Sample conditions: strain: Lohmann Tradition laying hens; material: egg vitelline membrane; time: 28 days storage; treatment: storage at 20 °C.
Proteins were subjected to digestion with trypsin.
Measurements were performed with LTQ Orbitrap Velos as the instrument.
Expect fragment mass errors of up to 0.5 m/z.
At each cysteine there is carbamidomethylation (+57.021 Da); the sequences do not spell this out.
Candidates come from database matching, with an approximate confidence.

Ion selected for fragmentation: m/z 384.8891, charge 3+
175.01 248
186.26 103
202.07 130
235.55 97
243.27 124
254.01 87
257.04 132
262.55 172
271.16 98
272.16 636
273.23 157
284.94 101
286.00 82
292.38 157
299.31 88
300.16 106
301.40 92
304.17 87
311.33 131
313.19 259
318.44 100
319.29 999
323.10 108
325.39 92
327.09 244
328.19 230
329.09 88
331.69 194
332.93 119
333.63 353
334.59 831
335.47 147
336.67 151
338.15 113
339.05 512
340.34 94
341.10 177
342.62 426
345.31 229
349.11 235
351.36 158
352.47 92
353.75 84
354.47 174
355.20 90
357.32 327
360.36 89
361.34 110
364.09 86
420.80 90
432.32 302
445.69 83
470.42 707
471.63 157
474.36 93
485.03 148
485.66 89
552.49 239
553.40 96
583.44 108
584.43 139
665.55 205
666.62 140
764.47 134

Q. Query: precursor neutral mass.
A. Neutral mass = 3 × (m/z − 1.00728) = 1151.645 Da.

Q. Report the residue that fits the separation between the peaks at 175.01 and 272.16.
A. The residue mass of proline (P) is 97.05, which matches the gap of 97.15.

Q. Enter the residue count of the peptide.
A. It has 10 residues.

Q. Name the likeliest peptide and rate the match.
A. EGHFVLVVPR (very high, 98%)

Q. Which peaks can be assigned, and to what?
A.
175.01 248 y1
186.26 103 none
202.07 130 none
235.55 97 none
243.27 124 none
254.01 87 none
257.04 132 none
262.55 172 none
271.16 98 none
272.16 636 y2
273.23 157 none
284.94 101 none
286.00 82 none
292.38 157 y5++
299.31 88 none
300.16 106 none
301.40 92 none
304.17 87 none
311.33 131 none
313.19 259 none
318.44 100 none
319.29 999 none
323.10 108 none
325.39 92 none
327.09 244 none
328.19 230 none
329.09 88 none
331.69 194 none
332.93 119 none
333.63 353 none
334.59 831 none
335.47 147 none
336.67 151 none
338.15 113 none
339.05 512 none
340.34 94 none
341.10 177 none
342.62 426 b6++
345.31 229 none
349.11 235 none
351.36 158 none
352.47 92 none
353.75 84 none
354.47 174 none
355.20 90 none
357.32 327 none
360.36 89 none
361.34 110 none
364.09 86 none
420.80 90 none
432.32 302 b8-H2O++
445.69 83 none
470.42 707 y4
471.63 157 none
474.36 93 none
485.03 148 none
485.66 89 none
552.49 239 none
553.40 96 none
583.44 108 y5
584.43 139 none
665.55 205 none
666.62 140 none
764.47 134 none

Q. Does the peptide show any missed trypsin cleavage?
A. None present.